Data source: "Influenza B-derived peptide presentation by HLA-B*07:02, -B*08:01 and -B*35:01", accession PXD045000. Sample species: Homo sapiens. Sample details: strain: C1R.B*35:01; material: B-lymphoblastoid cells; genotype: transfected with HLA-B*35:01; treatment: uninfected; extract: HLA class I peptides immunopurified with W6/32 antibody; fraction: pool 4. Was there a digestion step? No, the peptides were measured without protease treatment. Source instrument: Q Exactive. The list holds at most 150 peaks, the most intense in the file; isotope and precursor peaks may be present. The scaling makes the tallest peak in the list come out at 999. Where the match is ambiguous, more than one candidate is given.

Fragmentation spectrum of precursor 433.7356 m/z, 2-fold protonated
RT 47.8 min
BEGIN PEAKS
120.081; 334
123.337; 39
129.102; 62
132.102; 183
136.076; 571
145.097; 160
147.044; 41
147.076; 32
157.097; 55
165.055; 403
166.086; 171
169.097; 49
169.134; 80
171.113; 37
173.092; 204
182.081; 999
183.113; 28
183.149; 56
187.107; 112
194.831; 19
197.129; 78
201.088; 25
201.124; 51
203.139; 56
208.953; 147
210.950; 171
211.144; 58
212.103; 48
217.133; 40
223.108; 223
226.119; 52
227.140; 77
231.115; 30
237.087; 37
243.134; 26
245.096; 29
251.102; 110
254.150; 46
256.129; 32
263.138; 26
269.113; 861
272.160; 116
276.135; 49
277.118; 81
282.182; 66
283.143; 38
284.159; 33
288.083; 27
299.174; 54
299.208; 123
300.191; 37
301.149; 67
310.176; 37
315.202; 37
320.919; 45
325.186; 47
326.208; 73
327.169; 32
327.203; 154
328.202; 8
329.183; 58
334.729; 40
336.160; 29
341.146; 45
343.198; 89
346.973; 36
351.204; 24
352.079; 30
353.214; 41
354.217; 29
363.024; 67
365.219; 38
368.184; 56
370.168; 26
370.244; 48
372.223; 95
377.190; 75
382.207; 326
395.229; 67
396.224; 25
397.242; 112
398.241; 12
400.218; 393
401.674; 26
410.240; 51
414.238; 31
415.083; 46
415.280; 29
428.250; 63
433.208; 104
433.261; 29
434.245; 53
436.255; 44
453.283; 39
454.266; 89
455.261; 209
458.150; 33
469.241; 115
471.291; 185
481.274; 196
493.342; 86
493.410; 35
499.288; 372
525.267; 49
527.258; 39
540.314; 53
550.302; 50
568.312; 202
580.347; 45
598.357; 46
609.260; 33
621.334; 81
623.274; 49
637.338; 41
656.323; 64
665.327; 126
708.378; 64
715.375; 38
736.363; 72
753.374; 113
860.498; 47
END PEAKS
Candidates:
  TAVAGVVSY - confident, 99%
Monoisotopic mass: 865.4545 Da
Error: +2.4 ppm
Cleavages seen: 7 of 8
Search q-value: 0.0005
Source protein: ADP/ATP translocase 3 (SLC25A6, P12236)
Species: Homo sapiens
Neutral mass: 865.457 Da
Assignments: 129.102 is int. GV-CO | 136.076 is Y immonium | 145.097 is a2 | 157.097 is int. GV | 169.097 is int. VS-H2O | 171.113 is int. AV | 173.092 is b2 | 182.081 is y1 | 187.107 is int. VS | 251.102 is y2-H2O | 254.150 is b3-H2O | 269.113 is y2 | 272.160 is b3 | 299.174 is int. AVAG | 315.202 is a4 | 325.186 is b4-H2O | 327.203 is int. VAGV | 343.198 is b4 | 368.184 is y3 | 372.223 is a5 | 382.207 is b5-H2O | 400.218 is b5 | 471.291 is a6 | 481.274 is b6-H2O | 499.288 is b6 | 580.347 is b7-H2O | 598.357 is b7